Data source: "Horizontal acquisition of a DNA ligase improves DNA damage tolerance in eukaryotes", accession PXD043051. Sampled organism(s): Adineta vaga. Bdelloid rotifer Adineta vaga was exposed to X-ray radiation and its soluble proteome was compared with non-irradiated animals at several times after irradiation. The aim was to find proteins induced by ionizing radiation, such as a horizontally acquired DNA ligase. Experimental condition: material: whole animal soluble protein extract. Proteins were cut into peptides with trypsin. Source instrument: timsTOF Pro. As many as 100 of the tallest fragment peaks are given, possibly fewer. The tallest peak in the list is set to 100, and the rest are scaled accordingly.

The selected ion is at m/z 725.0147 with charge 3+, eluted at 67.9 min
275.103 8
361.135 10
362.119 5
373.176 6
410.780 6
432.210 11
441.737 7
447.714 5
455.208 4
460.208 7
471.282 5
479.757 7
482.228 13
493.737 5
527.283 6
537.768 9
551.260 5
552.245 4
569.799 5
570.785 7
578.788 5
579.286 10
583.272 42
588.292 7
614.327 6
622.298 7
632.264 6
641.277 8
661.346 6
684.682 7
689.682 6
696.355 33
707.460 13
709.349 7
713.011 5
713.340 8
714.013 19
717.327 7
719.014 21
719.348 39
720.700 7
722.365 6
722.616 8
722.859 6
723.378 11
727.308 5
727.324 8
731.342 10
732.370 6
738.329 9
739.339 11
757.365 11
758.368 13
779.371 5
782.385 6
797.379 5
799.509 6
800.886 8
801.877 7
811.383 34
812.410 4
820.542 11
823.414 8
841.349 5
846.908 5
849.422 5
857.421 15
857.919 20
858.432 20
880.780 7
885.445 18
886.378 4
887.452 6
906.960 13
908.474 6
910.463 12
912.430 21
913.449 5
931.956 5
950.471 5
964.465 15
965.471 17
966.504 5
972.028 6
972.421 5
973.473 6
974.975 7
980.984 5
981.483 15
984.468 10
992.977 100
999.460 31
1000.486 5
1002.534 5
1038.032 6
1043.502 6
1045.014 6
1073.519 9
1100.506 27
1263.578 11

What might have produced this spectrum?
#1 STGDVLSHLYTSTDLTYDGK: firm, 99%

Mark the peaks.
- y18++, 992.977
- y5, 583.272
- prec-NH3+++, 719.348
- y7, 811.383
- y6, 696.355
- y9, 999.460
- y10, 1100.506
- y8, 912.430
- prec-H2O+++, 719.014
- y15++ isotope, 857.919
- y17++, 964.465
- y15++, 857.421
- y4, 482.228
- y16++, 906.960
- b9, 910.463
- y11, 1263.578
- b14++, 739.339
- y13++, 757.365
- a5, 432.210
- y18-NH3++, 984.468
- b4, 361.135
- b10, 1073.519
- y14++, 800.886
- b12-H2O++, 622.298
- b5, 460.208
- y19++, 1043.502
- b8, 797.379
- b8-H2O, 779.371
- b11-H2O++, 578.788
- y8-H2O++, 447.714

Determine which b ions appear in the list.
b4, b5, b8, b9, b10 and b14.

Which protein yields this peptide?
Transketolase-like pyrimidine-binding domain-containing protein (EDS130_LOCUS12586, A0A814DE52, Adineta ricciae), residues 267 to 286 (other genes whose proteins hold it: 1).

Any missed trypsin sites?
None present.

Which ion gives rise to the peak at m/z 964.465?
The signal at m/z 964.465 is annotated y17++: the last 17 residues (DVLSHLYTSTDLTYDGK), charge 2+.